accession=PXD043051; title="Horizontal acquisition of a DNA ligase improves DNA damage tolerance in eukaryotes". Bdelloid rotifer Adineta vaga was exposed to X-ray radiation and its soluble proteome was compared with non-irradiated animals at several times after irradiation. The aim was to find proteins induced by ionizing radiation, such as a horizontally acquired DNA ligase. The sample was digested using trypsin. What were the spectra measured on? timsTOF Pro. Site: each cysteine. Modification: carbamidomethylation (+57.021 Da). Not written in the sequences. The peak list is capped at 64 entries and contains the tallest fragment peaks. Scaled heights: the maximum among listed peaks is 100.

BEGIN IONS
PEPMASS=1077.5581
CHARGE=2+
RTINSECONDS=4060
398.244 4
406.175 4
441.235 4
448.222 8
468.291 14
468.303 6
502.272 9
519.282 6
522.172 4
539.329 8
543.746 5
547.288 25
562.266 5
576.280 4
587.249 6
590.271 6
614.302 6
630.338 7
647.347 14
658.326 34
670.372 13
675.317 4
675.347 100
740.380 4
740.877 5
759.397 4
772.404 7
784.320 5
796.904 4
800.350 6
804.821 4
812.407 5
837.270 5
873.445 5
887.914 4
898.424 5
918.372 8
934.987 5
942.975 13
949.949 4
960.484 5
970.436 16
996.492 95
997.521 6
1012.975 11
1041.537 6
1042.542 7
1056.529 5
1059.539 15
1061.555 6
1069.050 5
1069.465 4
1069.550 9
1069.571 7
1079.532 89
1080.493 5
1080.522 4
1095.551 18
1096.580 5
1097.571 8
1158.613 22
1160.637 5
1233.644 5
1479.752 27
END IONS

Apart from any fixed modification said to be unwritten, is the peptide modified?
No, nothing to report.

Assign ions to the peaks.
- 468.291: y_4
- 539.329: y_5
- 670.372: y_6
- 996.492: y_10
- 1095.551: y_11
- 1479.752: y_15
- 740.380: y_15^2
- 942.975: y_18^2
- 547.288: b_5
- 675.347: b_6
- 772.404: b_7
- 873.445: b_8
- 960.484: b_9
- 1059.539: b_10
- 1158.613: b_11
- 658.326: b_6-NH3
- 1041.537: b_10-H2O
- 647.347: a_6
- 1069.050: p-NH3^2
- 448.222: internal-GINY
- 740.877: y_15^2+i
- 1042.542: b_10-H2O+i
- 1069.550: p-NH3^2+i

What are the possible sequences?
VGINYQPTSVVPGGDMAPVPR
Certainty: 99%

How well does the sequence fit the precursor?
A theoretical m/z of 1077.5542 puts the error at +3.6 ppm.

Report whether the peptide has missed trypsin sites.
No, none.

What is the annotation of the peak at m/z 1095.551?
The ion y_11 accounts for m/z 1095.551: the last 11 residues (VPGGDMAPVPR), charge 1+.

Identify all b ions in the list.
b5, b6, b7, b8, b9, b10 and b11.